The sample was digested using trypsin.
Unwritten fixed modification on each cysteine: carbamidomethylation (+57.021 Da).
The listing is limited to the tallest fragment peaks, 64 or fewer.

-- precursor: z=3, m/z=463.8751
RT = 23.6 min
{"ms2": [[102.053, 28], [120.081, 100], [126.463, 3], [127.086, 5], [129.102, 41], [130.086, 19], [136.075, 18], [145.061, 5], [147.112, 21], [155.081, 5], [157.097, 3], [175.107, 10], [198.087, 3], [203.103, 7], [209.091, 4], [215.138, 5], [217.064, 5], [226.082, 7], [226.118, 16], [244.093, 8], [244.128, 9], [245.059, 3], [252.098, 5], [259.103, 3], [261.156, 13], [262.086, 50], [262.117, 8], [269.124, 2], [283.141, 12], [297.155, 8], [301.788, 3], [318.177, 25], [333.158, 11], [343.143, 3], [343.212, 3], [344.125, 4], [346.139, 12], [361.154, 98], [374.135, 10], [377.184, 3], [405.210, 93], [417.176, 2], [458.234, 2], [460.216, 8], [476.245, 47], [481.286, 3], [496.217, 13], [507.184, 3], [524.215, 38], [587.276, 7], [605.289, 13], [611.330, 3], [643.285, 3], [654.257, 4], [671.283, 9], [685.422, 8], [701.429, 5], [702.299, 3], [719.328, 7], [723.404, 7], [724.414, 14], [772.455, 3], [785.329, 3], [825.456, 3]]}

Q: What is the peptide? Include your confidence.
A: M[+15.9949]NVYFNEASGNK, probability 99%

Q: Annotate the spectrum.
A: imm. E at 102.053, imm. F at 120.081, y1-18 at 129.102, y1-17 at 130.086, imm. Y at 136.075, int(SG) at 145.061, y1 at 147.112, b2-64 at 198.087, int(NE-18) at 226.082, int(NE) at 244.093, y2-17 at 244.128, b2-17 at 245.059, int(SGN) at 259.103, y2 at 261.156, b2 at 262.086, int(FN) at 262.117, b3-64 at 297.155, y3 at 318.177, a3 at 333.158, b3-18 at 343.143, b3-17 at 344.125, b3 at 361.154, int(NVY) at 377.184, y4 at 405.210, y5-18 at 458.234, b4-64 at 460.216, y5 at 476.245, b4-17 at 507.184, b4 at 524.215, y6-18 at 587.276, y6 at 605.289, b5-17 at 654.257, b5 at 671.283, y7-17 at 702.299, y7 at 719.328, b6 at 785.329

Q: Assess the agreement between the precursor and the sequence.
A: Calc. m/z 463.8750, error +0.3 ppm.

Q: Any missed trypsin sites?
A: It has none.